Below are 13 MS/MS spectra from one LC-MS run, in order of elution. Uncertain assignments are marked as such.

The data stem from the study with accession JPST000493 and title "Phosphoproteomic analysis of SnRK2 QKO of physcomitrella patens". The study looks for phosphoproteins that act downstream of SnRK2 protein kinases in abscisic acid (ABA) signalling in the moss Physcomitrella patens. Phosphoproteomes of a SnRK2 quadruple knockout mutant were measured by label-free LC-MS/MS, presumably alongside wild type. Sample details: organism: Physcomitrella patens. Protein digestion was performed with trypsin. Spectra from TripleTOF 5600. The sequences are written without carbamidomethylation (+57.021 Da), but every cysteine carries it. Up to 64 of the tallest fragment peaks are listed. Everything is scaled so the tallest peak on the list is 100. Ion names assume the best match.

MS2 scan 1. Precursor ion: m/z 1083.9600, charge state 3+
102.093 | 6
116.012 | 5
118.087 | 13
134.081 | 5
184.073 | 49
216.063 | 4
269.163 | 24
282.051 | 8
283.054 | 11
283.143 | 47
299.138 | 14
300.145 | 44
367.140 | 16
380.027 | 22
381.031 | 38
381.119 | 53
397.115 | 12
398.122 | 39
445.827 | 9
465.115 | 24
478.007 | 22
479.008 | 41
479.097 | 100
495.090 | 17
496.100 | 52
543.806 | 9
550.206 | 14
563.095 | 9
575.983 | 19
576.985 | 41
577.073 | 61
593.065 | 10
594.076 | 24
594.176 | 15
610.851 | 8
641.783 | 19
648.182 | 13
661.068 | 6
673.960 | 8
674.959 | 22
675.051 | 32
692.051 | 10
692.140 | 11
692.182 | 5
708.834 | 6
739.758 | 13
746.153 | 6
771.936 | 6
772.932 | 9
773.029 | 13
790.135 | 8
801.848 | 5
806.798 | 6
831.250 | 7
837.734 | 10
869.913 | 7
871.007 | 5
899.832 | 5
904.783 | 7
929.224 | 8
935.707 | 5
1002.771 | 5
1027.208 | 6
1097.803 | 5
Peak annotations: none
Proposed sequence: not identified

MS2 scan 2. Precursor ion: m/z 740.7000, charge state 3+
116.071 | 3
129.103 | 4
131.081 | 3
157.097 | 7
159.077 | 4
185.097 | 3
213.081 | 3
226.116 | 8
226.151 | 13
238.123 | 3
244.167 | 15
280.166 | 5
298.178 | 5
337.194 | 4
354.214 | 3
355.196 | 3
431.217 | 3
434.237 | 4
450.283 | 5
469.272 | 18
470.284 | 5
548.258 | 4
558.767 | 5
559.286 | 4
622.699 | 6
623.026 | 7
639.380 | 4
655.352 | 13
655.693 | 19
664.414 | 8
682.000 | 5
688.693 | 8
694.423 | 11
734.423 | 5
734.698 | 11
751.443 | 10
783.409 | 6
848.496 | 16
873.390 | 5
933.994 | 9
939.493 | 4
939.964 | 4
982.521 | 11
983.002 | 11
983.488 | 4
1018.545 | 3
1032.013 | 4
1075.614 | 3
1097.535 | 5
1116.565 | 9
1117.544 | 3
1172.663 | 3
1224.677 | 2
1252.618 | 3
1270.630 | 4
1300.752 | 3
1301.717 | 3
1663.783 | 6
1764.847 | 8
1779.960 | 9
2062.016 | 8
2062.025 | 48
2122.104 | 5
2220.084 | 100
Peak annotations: y1-H2O (129.103), a2 (131.081), b2 (159.077), b3-H2O (238.123), y2 (244.167), int PSL-H2O (280.166), int PSL (298.178), y3-H2O (354.214), y3-NH3 (355.196), y7++ (431.217), y4 (469.272), int PRLT(ph) (548.258), y10++ (558.767), y6 (694.423), precursor-H2O+++ (734.698), y14-H3PO4++ (783.409), y17-H3PO4++ (933.994), b18-H3PO4++ (939.964), y18-H3PO4++ (982.521), y17++ (983.002), y10 (1116.565), y14 (1663.783), y15 (1764.847), y16-H3PO4 (1779.960), y18 (2062.016), precursor (2220.084)
Proposed sequence: GTPSLTPRLT(ph)PTGS(ph)PKPQPK, 90%

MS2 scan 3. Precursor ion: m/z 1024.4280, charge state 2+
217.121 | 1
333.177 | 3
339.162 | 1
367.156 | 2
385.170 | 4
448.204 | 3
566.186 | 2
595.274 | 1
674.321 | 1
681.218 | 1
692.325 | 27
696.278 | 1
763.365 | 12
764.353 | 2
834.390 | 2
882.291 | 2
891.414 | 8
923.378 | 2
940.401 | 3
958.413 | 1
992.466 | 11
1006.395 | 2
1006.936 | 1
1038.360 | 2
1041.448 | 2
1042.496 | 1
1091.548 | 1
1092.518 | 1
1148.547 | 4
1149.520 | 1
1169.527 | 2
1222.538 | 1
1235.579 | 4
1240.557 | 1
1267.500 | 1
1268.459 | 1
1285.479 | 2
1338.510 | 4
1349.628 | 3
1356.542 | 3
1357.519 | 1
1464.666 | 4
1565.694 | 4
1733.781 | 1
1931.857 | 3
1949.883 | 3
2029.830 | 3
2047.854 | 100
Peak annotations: y3 (333.177), b4-H3PO4 (385.170), y4 (448.204), b5-H2O (566.186), y5 (595.274), y6-H2O (674.321), b6-H2O (681.218), y6 (692.325), y7 (763.365), y8 (834.390), b8-H2O (882.291), y9 (891.414), b10-H3PO4 (958.413), y10 (992.466), b10-H2O (1038.360), y11 (1091.548), y12 (1148.547), y13 (1235.579), b13-H2O (1267.500), b13-NH3 (1268.459), b13 (1285.479), b14-H2O (1338.510), y14 (1349.628), b14 (1356.542), y15 (1464.666), y16 (1565.694), y18-H3PO4 (1733.781), precursor (2047.854)
Proposed sequence: ESS(ph)VTDNSGVTGAAPFDGEK, 65%; or ES(ph)SVTDNSGVTGAAPFDGEK, 35%
Too few site-determining ions to place the modification firmly.

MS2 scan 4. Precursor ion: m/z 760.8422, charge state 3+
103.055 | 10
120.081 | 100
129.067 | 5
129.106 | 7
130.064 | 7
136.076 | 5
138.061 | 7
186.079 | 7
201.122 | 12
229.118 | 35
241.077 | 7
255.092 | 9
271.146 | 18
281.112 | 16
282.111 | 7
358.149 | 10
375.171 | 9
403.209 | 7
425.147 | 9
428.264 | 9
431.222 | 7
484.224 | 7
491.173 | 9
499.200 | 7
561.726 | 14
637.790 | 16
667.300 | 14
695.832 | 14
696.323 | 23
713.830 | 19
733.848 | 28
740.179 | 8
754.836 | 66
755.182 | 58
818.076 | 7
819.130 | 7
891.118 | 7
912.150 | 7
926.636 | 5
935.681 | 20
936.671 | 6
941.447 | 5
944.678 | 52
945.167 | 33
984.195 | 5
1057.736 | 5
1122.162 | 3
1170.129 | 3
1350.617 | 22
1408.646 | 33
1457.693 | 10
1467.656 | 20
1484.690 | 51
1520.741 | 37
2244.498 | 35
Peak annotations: none
Proposed sequence: no confident match

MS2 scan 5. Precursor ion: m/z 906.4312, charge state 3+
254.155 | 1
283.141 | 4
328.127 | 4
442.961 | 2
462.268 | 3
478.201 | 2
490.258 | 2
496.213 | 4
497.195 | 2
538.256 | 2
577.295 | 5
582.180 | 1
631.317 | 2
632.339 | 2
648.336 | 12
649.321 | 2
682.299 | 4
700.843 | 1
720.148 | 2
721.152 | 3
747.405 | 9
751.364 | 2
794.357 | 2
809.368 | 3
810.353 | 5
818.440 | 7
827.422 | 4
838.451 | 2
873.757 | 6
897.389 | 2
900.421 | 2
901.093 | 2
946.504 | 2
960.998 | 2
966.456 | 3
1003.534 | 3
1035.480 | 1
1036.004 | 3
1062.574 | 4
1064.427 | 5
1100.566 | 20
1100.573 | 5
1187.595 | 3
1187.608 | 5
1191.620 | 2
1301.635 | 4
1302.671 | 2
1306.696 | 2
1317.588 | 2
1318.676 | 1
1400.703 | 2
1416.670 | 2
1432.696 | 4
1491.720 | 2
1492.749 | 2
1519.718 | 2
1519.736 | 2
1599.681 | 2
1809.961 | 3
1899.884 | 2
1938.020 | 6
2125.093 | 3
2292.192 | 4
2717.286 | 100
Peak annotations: int PGQ (283.141), b5-H3PO4 (328.127), y5 (490.258), b7-H3PO4 (496.213), y6 (577.295), y7-NH3 (631.317), y7 (648.336), b8-H3PO4 (682.299), y8 (747.405), b16++ (809.368), b9-H3PO4 (810.353), y9 (818.440), y18++ (827.422), precursor-H3PO4+++ (873.757), precursor-H2O+++ (900.421), y10 (946.504), y20-NH3++ (960.998), b10-H3PO4 (966.456), y11 (1003.534), b21++ (1035.480), b10 (1064.427), y12 (1100.566), y13 (1187.595), y14 (1301.635), b13 (1317.588), b14-H3PO4 (1318.676), y15 (1400.703), b14 (1416.670), b15-H3PO4 (1432.696), b16-H3PO4 (1519.736), b16-H2O (1599.681), y19 (1809.961), b19 (1899.884), y20 (1938.020), y23 (2292.192), precursor (2717.286)
Proposed sequence: S(ph)GSGGPAWQRPGVVNSPGQAVASGSQAK, 65%; or SGS(ph)GGPAWQRPGVVNSPGQAVASGSQAK, 30%
Too few site-determining ions to place the modification firmly.

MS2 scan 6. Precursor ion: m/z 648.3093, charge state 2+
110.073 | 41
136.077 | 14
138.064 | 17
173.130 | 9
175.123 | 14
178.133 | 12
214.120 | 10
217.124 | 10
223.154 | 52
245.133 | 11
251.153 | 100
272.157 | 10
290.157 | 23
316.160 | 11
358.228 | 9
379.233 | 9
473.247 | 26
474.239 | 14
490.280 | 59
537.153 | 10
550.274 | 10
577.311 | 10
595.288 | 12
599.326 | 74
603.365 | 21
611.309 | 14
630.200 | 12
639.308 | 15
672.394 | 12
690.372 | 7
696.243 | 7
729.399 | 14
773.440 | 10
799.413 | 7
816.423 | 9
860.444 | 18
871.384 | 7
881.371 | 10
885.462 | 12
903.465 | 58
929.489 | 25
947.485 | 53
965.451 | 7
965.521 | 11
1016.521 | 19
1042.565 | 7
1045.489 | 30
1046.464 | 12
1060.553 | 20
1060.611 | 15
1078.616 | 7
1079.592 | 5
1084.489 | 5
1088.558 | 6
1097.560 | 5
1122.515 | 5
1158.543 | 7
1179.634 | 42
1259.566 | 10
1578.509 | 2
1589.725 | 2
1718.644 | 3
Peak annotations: imm H (110.073), y1 (175.123), a2 (223.154), b2 (251.153), y4-NH3 (473.247), y4 (490.280), b6-H3PO4 (595.288), precursor-H3PO4++ (599.326), y5 (603.365), precursor-H2O++ (639.308), y6-H3PO4 (672.394), y7-H3PO4 (773.440), y9-H3PO4 (947.485), y9 (1045.489), y10 (1158.543)
Proposed sequence: HLSSTS(ph)LPFAR, 80%; or HLSST(ph)SLPFAR, 10%; or HLSS(ph)TSLPFAR, 5%
Too few site-determining ions to place the modification firmly.

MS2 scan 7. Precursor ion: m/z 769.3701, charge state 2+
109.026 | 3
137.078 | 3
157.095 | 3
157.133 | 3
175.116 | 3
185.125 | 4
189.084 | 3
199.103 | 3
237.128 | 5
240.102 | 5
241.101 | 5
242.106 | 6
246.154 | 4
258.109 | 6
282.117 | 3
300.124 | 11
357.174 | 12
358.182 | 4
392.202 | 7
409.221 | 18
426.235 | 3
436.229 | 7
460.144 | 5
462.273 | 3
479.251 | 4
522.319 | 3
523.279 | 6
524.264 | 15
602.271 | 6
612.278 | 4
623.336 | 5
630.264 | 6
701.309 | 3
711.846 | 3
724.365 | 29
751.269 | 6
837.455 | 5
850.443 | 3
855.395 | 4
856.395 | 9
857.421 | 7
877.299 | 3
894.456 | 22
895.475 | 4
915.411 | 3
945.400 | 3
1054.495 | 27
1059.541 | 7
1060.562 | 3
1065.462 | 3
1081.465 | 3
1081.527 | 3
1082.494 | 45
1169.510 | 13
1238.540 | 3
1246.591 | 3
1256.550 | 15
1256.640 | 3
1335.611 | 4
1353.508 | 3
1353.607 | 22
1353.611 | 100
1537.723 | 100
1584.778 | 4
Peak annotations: a2 (157.133), y1 (175.116), b2 (185.125), y2 (246.154), y3 (409.221), int PSDC (460.144), y6 (724.365), y7 (837.455), y8 (894.456), b9 (915.411), y9 (1054.495), y10 (1169.510), y11-H2O (1238.540), y11 (1256.550), y12-H2O (1335.611), y12 (1353.611), precursor (1537.723)
Proposed sequence: ALPSDCGITVDYAR, 99%

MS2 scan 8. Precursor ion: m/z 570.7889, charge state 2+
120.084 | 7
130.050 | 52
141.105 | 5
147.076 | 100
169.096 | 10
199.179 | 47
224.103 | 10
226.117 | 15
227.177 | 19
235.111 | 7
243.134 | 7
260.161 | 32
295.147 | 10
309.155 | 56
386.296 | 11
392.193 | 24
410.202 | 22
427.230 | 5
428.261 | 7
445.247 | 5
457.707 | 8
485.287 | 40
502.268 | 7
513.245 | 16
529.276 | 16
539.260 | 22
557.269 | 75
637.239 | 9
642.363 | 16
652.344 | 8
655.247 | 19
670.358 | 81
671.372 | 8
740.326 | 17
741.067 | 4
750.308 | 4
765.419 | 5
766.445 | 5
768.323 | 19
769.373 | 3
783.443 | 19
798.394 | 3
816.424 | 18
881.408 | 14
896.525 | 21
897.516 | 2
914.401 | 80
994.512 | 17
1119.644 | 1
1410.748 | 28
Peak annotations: none
Proposed sequence: no reliable match

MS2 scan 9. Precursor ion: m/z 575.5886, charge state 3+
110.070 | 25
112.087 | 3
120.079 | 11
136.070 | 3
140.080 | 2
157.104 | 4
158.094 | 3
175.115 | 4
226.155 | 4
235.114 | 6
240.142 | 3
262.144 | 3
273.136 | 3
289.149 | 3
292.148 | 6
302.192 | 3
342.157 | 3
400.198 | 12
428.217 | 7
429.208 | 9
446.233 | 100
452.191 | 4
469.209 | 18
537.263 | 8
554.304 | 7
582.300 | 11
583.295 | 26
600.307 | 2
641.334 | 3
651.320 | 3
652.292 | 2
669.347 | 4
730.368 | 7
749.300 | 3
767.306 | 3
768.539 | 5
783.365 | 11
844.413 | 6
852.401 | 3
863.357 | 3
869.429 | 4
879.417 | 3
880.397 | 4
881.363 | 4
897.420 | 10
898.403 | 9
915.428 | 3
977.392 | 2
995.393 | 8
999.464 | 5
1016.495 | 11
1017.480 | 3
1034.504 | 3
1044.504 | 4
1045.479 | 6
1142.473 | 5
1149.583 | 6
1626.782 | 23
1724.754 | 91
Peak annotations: imm H (110.070), imm R-NH3 (112.087), imm F (120.079), y1-NH3 (158.094), b4-H3PO4++ (235.114), y5++ (292.148), b3 (400.198), y4-H2O (428.217), y4-NH3 (429.208), y4 (446.233), b4-H3PO4 (469.209), b5-H3PO4 (582.300), y5 (583.295), y6 (730.368), b6-H2O (749.300), b6 (767.306), b7-H3PO4 (783.365), y7 (844.413), b7-H2O (863.357), b7 (881.363), b8-H3PO4 (897.420), b8-H2O (977.392), b8 (995.393), b9-H3PO4 (1044.504), y9 (1045.479), b9 (1142.473), precursor (1724.754)
Proposed sequence: RQDS(ph)LSNNFHPSSR, 98%

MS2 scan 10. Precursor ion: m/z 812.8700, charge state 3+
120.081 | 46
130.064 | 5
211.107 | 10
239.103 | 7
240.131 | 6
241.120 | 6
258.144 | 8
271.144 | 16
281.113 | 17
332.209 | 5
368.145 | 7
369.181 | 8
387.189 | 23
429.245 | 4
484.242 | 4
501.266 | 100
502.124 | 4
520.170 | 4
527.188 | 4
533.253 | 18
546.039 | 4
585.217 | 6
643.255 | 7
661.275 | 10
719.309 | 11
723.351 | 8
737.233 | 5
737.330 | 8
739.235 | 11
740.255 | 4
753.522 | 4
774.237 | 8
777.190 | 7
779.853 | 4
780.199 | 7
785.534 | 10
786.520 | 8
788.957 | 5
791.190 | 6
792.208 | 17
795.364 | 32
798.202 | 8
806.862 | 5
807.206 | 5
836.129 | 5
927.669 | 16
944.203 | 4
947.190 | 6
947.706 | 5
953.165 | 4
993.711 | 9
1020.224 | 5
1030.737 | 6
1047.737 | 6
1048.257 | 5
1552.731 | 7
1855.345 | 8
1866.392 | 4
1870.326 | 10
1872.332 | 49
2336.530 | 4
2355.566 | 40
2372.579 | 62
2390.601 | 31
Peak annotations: none
Proposed sequence: no confident match

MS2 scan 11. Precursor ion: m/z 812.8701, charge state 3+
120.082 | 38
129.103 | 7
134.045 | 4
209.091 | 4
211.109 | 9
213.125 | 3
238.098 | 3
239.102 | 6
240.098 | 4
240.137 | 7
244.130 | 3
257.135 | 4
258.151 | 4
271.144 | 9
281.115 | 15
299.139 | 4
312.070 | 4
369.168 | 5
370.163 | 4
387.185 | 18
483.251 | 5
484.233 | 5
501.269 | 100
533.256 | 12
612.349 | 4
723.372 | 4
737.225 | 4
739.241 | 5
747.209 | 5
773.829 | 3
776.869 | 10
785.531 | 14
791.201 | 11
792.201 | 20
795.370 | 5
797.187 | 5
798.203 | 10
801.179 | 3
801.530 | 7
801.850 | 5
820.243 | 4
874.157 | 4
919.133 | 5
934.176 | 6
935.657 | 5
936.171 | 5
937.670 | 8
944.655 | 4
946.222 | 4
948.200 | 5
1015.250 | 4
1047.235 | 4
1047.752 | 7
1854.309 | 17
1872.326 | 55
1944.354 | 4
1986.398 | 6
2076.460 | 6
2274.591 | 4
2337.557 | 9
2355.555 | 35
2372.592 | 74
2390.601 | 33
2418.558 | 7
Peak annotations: none
Proposed sequence: none found

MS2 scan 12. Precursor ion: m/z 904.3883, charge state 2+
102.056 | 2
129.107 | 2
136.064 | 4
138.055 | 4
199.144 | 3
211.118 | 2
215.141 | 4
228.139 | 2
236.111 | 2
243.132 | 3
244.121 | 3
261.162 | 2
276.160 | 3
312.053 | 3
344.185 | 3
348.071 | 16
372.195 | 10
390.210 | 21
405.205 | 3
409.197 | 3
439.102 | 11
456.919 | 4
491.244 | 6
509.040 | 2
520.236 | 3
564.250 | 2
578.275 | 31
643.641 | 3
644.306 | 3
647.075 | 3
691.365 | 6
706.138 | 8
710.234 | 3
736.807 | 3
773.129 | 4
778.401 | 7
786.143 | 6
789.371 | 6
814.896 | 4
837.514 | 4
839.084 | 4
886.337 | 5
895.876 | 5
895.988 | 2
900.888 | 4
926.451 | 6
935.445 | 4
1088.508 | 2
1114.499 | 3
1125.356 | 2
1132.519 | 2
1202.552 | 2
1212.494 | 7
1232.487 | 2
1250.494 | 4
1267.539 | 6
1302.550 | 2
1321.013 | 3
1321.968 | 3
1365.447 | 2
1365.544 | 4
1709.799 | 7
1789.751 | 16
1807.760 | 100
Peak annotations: imm E (102.056), a2 (215.141), b2 (243.132), b3 (344.185), y4 (491.244), y5 (578.275), y6 (691.365), y7 (778.401), precursor-NH3++ (895.876), b11-H3PO4 (1132.519), b11-H2O (1212.494), y11-H2O (1232.487), y11 (1250.494), y12-H3PO4 (1267.539), y12 (1365.544), precursor (1807.760)
Proposed sequence: LETVDS(ph)GTM(ox)SISTENK, 60%; or LETVDSGT(ph)M(ox)SISTENK, 40%
Too few site-determining ions to place the modification firmly.

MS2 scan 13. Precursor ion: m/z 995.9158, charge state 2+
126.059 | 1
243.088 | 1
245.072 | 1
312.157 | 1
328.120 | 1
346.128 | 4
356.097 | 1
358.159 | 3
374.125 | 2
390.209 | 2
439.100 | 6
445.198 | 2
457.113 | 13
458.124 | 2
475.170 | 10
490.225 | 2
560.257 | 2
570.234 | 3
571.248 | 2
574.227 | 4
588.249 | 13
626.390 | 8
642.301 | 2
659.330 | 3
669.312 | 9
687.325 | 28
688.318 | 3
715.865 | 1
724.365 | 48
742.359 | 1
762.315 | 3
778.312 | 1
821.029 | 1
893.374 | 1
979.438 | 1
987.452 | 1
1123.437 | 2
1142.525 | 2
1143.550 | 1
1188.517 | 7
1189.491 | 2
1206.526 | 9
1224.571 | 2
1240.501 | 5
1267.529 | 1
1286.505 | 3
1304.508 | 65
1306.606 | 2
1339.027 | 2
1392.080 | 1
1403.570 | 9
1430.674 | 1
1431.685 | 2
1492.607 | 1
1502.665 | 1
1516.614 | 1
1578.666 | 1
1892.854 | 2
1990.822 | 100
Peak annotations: b3-H2O (328.120), b3 (346.128), int EDE (374.125), b4 (475.170), a5 (560.257), b5-H2O (570.234), b5 (588.249), y6-H3PO4 (659.330), b6-H2O (669.312), b6 (687.325), y11-H3PO4 (1206.526), y11-H2O (1286.505), y11 (1304.508), y12 (1403.570), b14 (1578.666), precursor (1990.822)
Proposed sequence: TEDEIVPSM(ox)DTQESS(ph)VK, 55%; or TEDEIVPSM(ox)DTQES(ph)SVK, 30%
Too few site-determining ions to place the modification firmly.